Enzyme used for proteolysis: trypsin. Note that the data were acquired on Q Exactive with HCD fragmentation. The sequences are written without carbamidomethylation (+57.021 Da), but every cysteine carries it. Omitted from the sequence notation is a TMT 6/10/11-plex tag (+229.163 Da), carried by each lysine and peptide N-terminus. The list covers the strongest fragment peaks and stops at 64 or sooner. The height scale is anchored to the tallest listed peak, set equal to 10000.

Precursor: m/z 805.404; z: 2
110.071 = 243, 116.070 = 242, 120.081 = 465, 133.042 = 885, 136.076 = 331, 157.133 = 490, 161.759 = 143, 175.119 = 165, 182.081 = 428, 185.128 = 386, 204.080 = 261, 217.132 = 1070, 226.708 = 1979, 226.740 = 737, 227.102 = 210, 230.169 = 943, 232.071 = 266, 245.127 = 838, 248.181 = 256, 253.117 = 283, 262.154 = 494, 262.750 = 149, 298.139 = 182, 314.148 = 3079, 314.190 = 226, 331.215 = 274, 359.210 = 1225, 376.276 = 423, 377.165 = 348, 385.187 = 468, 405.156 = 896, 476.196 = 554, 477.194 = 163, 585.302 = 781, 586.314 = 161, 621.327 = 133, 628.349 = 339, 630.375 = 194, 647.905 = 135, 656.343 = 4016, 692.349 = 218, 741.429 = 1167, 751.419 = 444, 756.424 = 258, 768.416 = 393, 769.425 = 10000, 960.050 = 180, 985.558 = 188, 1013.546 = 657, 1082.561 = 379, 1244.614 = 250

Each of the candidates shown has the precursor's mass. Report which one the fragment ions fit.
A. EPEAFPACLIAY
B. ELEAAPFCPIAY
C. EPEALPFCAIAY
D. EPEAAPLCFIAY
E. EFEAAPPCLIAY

C, i.e. EPEALPFCAIAY. Matched fragment ions of the b and y series: 6 for A, 4 for B, 8 for C, 6 for D and 4 for E.

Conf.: very high
What each peak is: immonium F = 120.08, immonium C(cam) = 133.04, immonium Y = 136.08, int. AL-CO = 157.13, y1 = 182.08, int. AL = 185.13, int. CA-CO = 204.08, int. PF-CO = 217.13, int. PE = 227.10, intact tag = 230.17, int. CA = 232.07, int. PF = 245.13, y2 = 253.12, int. PEA = 298.14, a1 = 331.22, b1 = 359.21, int. PFC = 405.16, int. PFCA = 476.20, int. PFCA M+1 = 477.19, b3 = 585.30, b3 M+1 = 586.31, a4 = 628.35, b4 = 656.34, a5 = 741.43, b5-H2O = 751.42, b5 = 769.43, a7 = 985.56, b7 = 1013.55, b9 = 1244.61